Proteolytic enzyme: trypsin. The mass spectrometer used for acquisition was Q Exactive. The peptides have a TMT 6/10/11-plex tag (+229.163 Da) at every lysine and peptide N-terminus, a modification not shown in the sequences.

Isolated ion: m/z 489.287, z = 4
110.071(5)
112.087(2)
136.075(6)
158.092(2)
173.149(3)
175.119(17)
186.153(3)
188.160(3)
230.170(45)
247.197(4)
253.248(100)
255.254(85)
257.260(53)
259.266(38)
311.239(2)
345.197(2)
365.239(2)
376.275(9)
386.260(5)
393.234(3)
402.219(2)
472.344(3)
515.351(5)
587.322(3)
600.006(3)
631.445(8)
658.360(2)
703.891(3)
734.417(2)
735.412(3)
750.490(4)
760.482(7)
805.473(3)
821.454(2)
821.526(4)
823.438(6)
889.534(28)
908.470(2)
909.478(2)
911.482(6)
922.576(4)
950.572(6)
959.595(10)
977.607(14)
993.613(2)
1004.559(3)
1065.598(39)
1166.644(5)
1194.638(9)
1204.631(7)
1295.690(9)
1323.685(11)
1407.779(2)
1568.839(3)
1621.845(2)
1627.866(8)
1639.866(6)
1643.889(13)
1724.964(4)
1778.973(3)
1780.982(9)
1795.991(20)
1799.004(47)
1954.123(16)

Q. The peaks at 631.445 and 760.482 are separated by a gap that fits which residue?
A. gap=129.037; residue=glutamate (E); residue mass=129.043

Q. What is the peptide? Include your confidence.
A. YKAEDEEVKR, 99%

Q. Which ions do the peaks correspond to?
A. {"112.087": "immonium R-NH3", "136.075": "immonium Y", "158.092": "y1-NH3", "175.119": "y1", "230.170": "intact tag", "365.239": "a1", "393.234": "b1", "402.219": "y8^3", "515.351": "y2-NH3", "631.445": "y3", "750.490": "b2", "760.482": "y4", "821.526": "b3", "889.534": "y5", "922.576": "a4", "950.572": "b4", "1004.559": "y6", "1065.598": "b5", "1166.644": "a6", "1194.638": "b6", "1204.631": "y8", "1295.690": "a7", "1323.685": "b7", "1954.123": "parent"}

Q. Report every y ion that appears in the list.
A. y1, y3, y4, y5, y6 and y8.

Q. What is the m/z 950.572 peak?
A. m/z 950.572 represents b4, namely the first 4 residues (YKAE), charge 1+.